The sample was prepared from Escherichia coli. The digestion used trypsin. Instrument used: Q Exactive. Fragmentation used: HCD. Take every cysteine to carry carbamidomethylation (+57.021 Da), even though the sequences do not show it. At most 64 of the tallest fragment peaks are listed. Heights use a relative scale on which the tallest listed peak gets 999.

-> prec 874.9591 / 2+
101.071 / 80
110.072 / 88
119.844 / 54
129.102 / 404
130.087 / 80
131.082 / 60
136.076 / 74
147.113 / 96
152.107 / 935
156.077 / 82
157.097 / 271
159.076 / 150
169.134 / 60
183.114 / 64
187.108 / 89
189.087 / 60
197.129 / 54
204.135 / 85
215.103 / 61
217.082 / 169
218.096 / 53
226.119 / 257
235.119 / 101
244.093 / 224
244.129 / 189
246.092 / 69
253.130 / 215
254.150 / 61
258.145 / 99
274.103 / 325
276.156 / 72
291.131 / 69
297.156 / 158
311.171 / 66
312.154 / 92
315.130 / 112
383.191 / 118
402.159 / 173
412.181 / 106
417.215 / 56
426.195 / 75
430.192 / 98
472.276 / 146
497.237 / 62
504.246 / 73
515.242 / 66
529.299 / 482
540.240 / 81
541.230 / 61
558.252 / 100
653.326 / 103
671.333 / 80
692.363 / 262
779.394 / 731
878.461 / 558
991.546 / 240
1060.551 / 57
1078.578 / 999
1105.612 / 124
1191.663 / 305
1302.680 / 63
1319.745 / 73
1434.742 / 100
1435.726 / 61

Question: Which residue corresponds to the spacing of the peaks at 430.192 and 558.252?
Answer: The step is 128.060; glutamine (Q) has residue mass 128.059 and matches it.

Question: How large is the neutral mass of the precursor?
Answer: The value is 1747.904 Da, the product of (m/z − 1.00728) and 2.

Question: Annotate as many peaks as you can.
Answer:
  147.113 y1 +K
  276.156 y2 +E
  472.276 y3 +K[Crotonyl]
  529.299 y4 +G
  692.363 y5 +Y
  779.394 y6 +S
  878.461 y7 +V
  991.546 y8 +I
  1078.578 y9 +S
  1191.663 y10 +I
  1434.742 y12 +DQ
  157.097 b2 +GV
  244.129 b3 +S
  430.192 b5 +AD
  558.252 b6 +Q
  671.333 b7 +I
  130.087 y1-NH3
  258.145 y2-H2O
  226.119 b3-H2O
  297.156 b4-H2O
  412.181 b5-H2O
  540.240 b6-H2O
  541.230 b6-NH3
  653.326 b7-H2O
  129.102 a2
  131.082 SA-CO internal
  159.076 SA internal
  187.108 VS internal
  244.093 DQ internal
  254.150 GK[Crotonyl] internal
  274.103 SAD internal
  315.130 ADQ internal
  383.191 GK[Crotonyl]E internal
  402.159 SADQ internal
  417.215 YGK[Crotonyl] internal
  504.246 SYGK[Crotonyl] internal
  101.071 imm. Q
  136.076 imm. Y

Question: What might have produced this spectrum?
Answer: GVSADQISIVSYGK[Crotonyl]EK, 0.90

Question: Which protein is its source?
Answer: Peptidoglycan-associated lipoprotein (pal, P0A913), residues 137 to 152.

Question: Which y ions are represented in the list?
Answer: y1, y2, y3, y4, y5, y6, y7, y8, y9, y10 and y12.